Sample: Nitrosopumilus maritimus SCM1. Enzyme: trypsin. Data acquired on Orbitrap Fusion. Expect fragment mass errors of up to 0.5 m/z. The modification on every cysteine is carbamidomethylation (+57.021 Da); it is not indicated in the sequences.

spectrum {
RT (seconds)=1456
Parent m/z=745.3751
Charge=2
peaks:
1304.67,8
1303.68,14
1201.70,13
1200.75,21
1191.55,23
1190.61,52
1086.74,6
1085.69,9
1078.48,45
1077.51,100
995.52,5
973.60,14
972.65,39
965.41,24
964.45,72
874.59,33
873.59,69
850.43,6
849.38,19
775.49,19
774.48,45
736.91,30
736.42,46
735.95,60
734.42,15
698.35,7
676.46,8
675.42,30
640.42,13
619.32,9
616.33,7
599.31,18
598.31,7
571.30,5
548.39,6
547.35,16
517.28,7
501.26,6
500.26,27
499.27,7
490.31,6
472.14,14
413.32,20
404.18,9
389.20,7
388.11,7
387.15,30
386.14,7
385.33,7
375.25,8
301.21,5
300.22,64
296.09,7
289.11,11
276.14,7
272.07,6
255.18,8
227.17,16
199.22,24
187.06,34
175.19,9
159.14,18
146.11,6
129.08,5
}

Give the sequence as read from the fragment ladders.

The 2+ precursor at m/z 745.3751 corresponds to a neutral mass of 1488.736 Da.

The y-ion series, read from the C-terminus, with a start of 19.018 (water plus a proton):
y1 175.19: +156.17 = R
y3 375.25: +200.06 = a gap that could be A + E, or L/I + S, or T + V
y4 490.31: +115.06 = D
y5 619.32: +129.01 = E
y6 734.42: +115.10 = D
y7 849.38: +114.96 = D
y8 964.45: +115.07 = D
y9 1077.51: +113.06 = L/I
y10 1190.61: +113.10 = L/I
y11 1303.68: +113.07 = L/I
The whole peptide (MH+) lies 186.06 above the last y ion, matching a gap that could be W, or A + D, or E + G, or S + V

From a start of one proton (1.007), the b ions read from the N-terminal end:
b? 187.06: +186.05 = a gap that could be W, or A + D, or E + G, or S + V
b? 300.22: +113.16 = L/I
b? 413.32: +113.10 = L/I

Reading, N- to C-terminus: <gap 186.05>LLLDDDED<gap 200.06>R (unresolved stretches are given as masses). L is written for L/I.

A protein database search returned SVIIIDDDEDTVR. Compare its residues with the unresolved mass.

- SV: calculated 186.100, observed 186.05
- TV: calculated 200.116, observed 200.06
Total: 1488.731 Da calculated, 1488.736 Da from the precursor.

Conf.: 0.99
Peaks accounted for: 175.19 -> y1 | 375.25 -> y3 | 490.31 -> y4 | 619.32 -> y5 | 734.42 -> y6 | 849.38 -> y7 | 964.45 -> y8 | 1077.51 -> y9 | 1190.61 -> y10 | 1303.68 -> y11 | 187.06 -> b2 | 300.22 -> b3 | 413.32 -> b4 | 159.14 -> a2 | 385.33 -> a4 | 735.95 -> parent-H2O^2 | 850.43 -> y7 iso1 | 965.41 -> y8 iso1 | 1078.48 -> y9 iso1 | 1191.55 -> y10 iso1 | 1304.67 -> y11 iso1